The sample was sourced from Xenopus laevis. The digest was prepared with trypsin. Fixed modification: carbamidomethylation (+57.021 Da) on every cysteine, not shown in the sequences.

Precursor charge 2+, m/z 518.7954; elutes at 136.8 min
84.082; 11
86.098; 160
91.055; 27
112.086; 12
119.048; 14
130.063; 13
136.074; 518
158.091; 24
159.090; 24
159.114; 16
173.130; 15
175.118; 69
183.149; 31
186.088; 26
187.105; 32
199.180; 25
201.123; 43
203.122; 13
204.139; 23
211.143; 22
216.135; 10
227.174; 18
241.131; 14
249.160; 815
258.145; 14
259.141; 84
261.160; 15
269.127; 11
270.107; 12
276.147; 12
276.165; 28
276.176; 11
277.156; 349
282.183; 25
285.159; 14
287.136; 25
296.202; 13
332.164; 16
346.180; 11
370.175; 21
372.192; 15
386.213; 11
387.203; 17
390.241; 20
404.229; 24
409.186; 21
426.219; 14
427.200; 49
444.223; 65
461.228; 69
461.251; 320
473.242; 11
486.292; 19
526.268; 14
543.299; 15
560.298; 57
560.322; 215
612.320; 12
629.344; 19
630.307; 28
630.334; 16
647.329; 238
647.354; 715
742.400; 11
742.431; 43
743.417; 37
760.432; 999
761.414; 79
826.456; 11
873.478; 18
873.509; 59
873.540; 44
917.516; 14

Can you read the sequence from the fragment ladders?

The 2+ precursor at m/z 518.7954 corresponds to a neutral mass of 1035.576 Da.

y ladder, read from the C-terminal end, beginning with water plus a proton (19.018):
y1 175.118: +156.100 = R
y2 276.165: +101.047 = T
y3 404.229: +128.064 = Q
y4 461.251: +57.022 = G
y5 560.322: +99.071 = V
y6 647.354: +87.032 = S
y7 760.432: +113.078 = L/I
y8 873.509: +113.077 = L/I
Step from the final y ion to the whole peptide (MH+): 163.07 = Y

b series, N-terminal end first, starting from the mass of a proton (1.007):
b2 277.156: +276.149 = a gap that fits L/I + Y (order open)
b3 390.241: +113.085 = L/I
b ion 761.414: +371.173 = an unread stretch
Delta mass, final b ion to full peptide (MH+ minus water): 257.16 = a gap that fits R + T (order open)

Spectrum assigned to YLLSVGQTR (calc. 1035.571 Da). These steps cannot tell L from I.

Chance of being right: 99%
Fragment assignments:
  86.10 Imm-L/I
  112.09 Imm-R-NH3
  136.07 Imm-Y
  158.09 y1-NH3
  159.11 internal SV-CO
  173.13 internal LS-CO
  175.12 y1
  186.09 internal GQ
  187.11 internal SV
  199.18 internal LL-CO
  201.12 internal LS
  227.17 internal LL
  249.16 a2
  259.14 b2-H2O
  269.13 internal GQT-H2O
  276.17 y2
  277.16 b2
  285.16 internal VGQ
  287.14 internal GQT
  372.19 y7-NH3++
  386.21 y3-H2O
  387.20 y3-NH3
  390.24 b3
  404.23 y3
  444.22 y4-NH3
  461.25 y4
  543.30 y5-NH3
  560.32 y5
  629.34 y6-H2O
  630.33 y6-NH3
  647.35 y6
  742.43 y7-H2O
  743.42 b7-H2O
  760.43 y7
  761.41 b7
  873.51 y8